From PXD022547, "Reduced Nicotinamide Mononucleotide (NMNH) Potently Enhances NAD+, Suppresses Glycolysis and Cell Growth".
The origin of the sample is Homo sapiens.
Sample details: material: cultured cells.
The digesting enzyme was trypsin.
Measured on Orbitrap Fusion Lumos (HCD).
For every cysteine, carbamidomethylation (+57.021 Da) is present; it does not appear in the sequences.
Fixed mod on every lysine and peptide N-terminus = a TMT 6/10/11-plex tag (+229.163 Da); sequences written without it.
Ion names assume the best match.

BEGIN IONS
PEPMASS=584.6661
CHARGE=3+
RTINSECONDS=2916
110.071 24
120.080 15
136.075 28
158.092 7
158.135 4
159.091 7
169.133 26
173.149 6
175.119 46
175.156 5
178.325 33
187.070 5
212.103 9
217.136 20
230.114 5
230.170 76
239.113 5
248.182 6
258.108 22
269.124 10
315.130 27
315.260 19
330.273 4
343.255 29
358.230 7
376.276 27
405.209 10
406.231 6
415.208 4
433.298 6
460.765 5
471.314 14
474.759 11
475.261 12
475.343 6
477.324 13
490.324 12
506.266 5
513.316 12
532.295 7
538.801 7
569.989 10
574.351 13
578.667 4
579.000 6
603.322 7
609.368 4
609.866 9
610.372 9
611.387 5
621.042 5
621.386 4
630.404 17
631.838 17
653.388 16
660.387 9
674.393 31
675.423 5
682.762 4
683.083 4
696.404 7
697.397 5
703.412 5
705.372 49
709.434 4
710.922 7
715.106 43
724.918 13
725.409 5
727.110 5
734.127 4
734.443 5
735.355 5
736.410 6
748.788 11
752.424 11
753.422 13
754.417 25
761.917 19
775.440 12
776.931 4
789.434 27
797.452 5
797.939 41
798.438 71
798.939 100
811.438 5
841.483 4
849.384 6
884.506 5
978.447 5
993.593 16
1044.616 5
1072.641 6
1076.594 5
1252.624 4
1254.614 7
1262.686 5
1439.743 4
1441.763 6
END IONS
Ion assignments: imm. F 120.08, y_1-NH3 158.09, imm. W 159.09, y_1 175.12, whole tag 230.17, a_1 315.26, b_1 343.26, y_3 405.21, b_2 490.32, y_8^2 538.80, b_6^2 574.35, precursor-H2O^3 578.67, precursor-NH3^3 579.00, b_7^2 609.87, b_7^2+i 610.37, y_9^2 631.84, b_8^2 674.39, y_10^2 705.37, b_9^2 724.92, b_10^2 789.43, y_8 1076.59, y_9 1262.69
Peptide matches:
  IFWGGKAETER (confidence 0.99)
Mods: only the fixed ones | Elemental formula: C75[13C]8H128N18[15N]2O21 | Calculated mass: 1750.9772 Da | Bonds covered: 8 of 10 | Taxon: Homo sapiens | Observed mass: 1750.976 Da